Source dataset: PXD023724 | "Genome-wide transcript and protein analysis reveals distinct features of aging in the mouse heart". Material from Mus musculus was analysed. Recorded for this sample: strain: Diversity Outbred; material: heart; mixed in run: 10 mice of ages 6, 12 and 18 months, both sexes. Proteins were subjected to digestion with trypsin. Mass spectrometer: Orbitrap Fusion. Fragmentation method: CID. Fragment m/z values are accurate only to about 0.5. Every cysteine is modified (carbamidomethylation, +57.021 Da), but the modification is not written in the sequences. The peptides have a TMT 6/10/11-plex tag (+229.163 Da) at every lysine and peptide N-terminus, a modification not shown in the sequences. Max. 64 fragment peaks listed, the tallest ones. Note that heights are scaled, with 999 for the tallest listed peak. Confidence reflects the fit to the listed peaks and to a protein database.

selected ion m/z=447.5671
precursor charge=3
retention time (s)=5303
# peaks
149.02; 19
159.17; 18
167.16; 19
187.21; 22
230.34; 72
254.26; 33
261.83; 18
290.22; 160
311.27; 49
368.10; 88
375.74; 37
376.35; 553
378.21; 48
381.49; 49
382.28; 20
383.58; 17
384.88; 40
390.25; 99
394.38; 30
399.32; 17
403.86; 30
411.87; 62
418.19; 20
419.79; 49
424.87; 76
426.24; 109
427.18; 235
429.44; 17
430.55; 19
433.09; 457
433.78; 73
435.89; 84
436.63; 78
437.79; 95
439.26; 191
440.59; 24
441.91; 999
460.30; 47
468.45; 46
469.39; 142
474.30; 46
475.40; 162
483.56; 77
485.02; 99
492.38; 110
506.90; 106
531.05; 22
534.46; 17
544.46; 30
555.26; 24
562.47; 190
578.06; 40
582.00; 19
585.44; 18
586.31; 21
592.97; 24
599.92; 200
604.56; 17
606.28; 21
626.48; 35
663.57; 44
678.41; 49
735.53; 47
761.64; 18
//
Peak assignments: [(376.35, "y1 +K"), (475.40, "y2 +V"), (368.10, "b4++ or y4++")]
Ranked matches:
* DNM(+15.99)EMVK (confidence 0.70)
* DNMEM(+15.99)VK (confidence 0.05)
* another sequence or form (confidence 0.25)
The site of the modification is ambiguous.
Neutral mass: 1339.679 Da